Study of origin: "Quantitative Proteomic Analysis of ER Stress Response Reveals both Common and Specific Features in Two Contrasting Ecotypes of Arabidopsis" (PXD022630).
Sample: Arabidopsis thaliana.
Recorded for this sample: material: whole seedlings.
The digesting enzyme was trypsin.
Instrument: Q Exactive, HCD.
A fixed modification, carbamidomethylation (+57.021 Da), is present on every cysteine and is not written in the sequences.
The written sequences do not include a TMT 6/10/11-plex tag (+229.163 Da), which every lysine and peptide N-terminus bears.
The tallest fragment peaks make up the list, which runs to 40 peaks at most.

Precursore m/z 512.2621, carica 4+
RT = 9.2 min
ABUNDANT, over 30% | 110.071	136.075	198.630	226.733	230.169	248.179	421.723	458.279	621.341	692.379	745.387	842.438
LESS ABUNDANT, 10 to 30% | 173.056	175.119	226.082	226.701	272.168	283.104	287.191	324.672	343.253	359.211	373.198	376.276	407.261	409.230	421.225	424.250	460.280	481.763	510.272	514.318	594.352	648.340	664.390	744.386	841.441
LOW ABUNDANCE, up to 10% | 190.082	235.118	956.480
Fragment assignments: 110.07 = immonium H, 136.08 = immonium Y, 173.06 = DG internal, 175.12 = y1+, 230.17 = cleaved tag, 235.12 = PH internal, 272.17 = y2+, 343.25 = b1+, 409.23 = y3+, 421.23 = y7++, 458.28 = b2+, 510.27 = y4+, 621.34 = b3+, 664.39 = a4+, 692.38 = b4+, 744.39 = y6+, 841.44 = y7+
Best hit: IDYAVDGQNPPHTHPR [very strong]
Formula: C87[13C]4H137N26[15N]O27; Calculated monoisotopic mass: 2045.0282 Da; Precursor error: -4.3 ppm; Explained intensity: 52%; Backbone bonds with an ion: 10 of 15; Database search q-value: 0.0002